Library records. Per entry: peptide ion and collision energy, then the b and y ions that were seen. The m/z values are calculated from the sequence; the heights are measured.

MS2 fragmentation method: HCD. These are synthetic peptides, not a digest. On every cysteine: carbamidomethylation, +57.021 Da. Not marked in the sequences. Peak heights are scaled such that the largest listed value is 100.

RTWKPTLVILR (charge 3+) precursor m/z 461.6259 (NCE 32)
BEGIN PEAKS
175.119: 53.0 "y1"
258.156: 13.0 "b2"
288.203: 21.0 "y2"
335.195: 18.0 "b5 2+"
385.719: 7.0 "b6 2+"
401.287: 57.0 "y3"
406.274: 22.0 "y7 2+"
442.261: 7.0 "b7 2+"
444.235: 41.0 "b3"
500.355: 100.0 "y4"
572.330: 97.0 "b4"
613.440: 83.0 "y5"
714.487: 64.0 "y6"
811.540: 54.0 "y7"
END PEAKS

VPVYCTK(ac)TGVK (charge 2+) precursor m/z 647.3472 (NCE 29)
BEGIN PEAKS
147.113: 5.0 "y1"
197.128: 39.0 "b2"
296.197: 9.0 "b3"
303.203: 3.0 "y3"
404.250: 5.0 "y4"
418.221: 1.0 "y7 2+"
459.260: 4.0 "b4"
499.752: 5.0 "y8 2+"
549.287: 1.0 "y9 2+"
574.356: 3.0 "y5"
597.813: 100.0 "y10 2+"
675.404: 10.0 "y6"
835.434: 27.0 "y7"
998.498: 66.0 "y8"
1048.513: 3.0 "b9"
1097.566: 32.0 "y9"
1147.582: 1.0 "b10"
1194.619: 10.0 "y10"
END PEAKS

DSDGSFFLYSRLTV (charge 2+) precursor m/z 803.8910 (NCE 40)
BEGIN PEAKS
118.086: 5.0 "y1"
203.066: 38.0 "b2"
219.134: 20.0 "y2"
318.093: 14.0 "b3"
332.218: 2.0 "y3"
375.115: 12.0 "b4"
462.147: 10.0 "b5"
488.319: 16.0 "y4"
575.351: 60.0 "y5"
609.215: 5.0 "b6"
738.414: 100.0 "y6"
851.499: 83.0 "y7"
998.567: 82.0 "y8"
1145.635: 39.0 "y9"
1232.667: 10.0 "y10"
1275.564: 5.0 "b11"
1289.689: 8.0 "y11"
1404.716: 2.0 "y12"
END PEAKS

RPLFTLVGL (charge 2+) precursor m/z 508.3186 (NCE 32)
BEGIN PEAKS
132.102: 32.0 "y1"
189.123: 53.0 "y2"
254.161: 1.0 "b2"
288.192: 5.0 "y3"
308.184: 2.0 "b5 2+"
364.726: 2.0 "b6 2+"
367.245: 2.0 "b3"
414.261: 2.0 "b7 2+"
514.314: 4.0 "b4"
615.361: 29.0 "b5"
728.445: 100.0 "b6"
827.514: 59.0 "b7"
884.535: 31.0 "b8"
END PEAKS

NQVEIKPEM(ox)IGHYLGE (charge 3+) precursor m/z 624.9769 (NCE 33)
BEGIN PEAKS
148.060: 54.0 "y1"
205.082: 25.0 "y2"
243.109: 100.0 "b2"
318.166: 9.0 "y3"
342.177: 18.0 "b3"
481.229: 6.0 "y4"
581.266: 21.0 "y10 2+"
618.288: 10.0 "y5"
645.313: 24.0 "y11 2+"
675.310: 16.0 "y6"
701.855: 15.0 "y12 2+"
766.377: 19.0 "y13 2+"
788.394: 9.0 "y7"
815.911: 32.0 "y14 2+"
1161.525: 52.0 "y10"
1289.620: 5.0 "y11"
END PEAKS

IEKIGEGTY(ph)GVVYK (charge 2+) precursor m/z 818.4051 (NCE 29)
BEGIN PEAKS
147.113: 14.0 "y1"
243.134: 11.0 "b2"
310.176: 39.0 "y2"
371.229: 23.0 "b3"
409.245: 16.0 "y3"
484.313: 46.0 "b4"
508.313: 2.0 "y4"
541.334: 7.0 "b5"
564.752: 1.0 "b10 2+"
565.334: 6.0 "y5"
614.286: 2.0 "b11 2+"
633.294: 3.0 "y11 2+"
663.821: 2.0 "b12 2+"
670.377: 15.0 "b6"
697.342: 78.0 "y12 2+"
727.398: 3.0 "b7"
761.863: 13.0 "y13 2+"
808.364: 5.0 "y6"
828.446: 2.0 "b8"
909.412: 5.0 "y7"
966.433: 37.0 "y8"
1071.476: 3.0 "b9"
1095.476: 9.0 "y9"
1128.497: 2.0 "b10"
1152.497: 100.0 "y10"
1227.566: 10.0 "b11"
1265.581: 44.0 "y11"
1326.634: 18.0 "b12"
1393.676: 6.0 "y12"
1489.697: 5.0 "b13"
END PEAKS

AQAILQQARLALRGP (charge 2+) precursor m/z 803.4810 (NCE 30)
BEGIN PEAKS
200.103: 33.0 "b2"
271.140: 75.0 "b3"
384.224: 33.0 "b4"
490.785: 2.0 "b9 2+"
491.301: 3.0 "y9 2+"
497.308: 11.0 "b5"
513.314: 9.0 "y5"
547.327: 3.0 "b10 2+"
555.331: 4.0 "y10 2+"
611.873: 5.0 "y11 2+"
625.367: 7.0 "b6"
626.398: 13.0 "y6"
668.415: 12.0 "y12 2+"
703.933: 8.0 "y13 2+"
753.425: 4.0 "b7"
767.962: 100.0 "y14 2+"
824.462: 4.0 "b8"
853.537: 3.0 "y8"
980.564: 7.0 "b9"
981.595: 3.0 "y9"
1093.648: 12.0 "b10"
END PEAKS

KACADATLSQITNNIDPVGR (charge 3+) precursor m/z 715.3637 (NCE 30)
BEGIN PEAKS
175.119: 8.9 "y1"
200.139: 5.6 "b2"
232.140: 13.3 "y2"
331.209: 2.2 "y3"
359.663: 5.6 "b7 2+"
360.170: 1.1 "b3"
416.205: 8.9 "b8 2+"
428.262: 100.0 "y4"
431.207: 2.2 "b4"
459.721: 11.1 "b9 2+"
493.257: 2.2 "y9 2+"
523.750: 5.6 "b10 2+"
543.289: 53.3 "y5"
546.234: 5.6 "b5"
580.292: 5.6 "b11 2+"
617.271: 7.8 "b6"
630.816: 11.1 "b12 2+"
656.373: 25.6 "y6"
687.838: 1.1 "b13 2+"
718.319: 31.1 "b7"
744.859: 11.1 "b14 2+"
770.416: 25.6 "y7"
801.401: 5.6 "b15 2+"
831.403: 34.4 "b8"
884.458: 37.8 "y8"
918.435: 13.3 "b9"
985.506: 70.0 "y9"
1046.494: 43.3 "b10"
1098.590: 17.8 "y10"
1159.578: 12.2 "b11"
1226.649: 2.2 "y11"
1260.625: 2.2 "b12"
1313.681: 4.4 "y12"
END PEAKS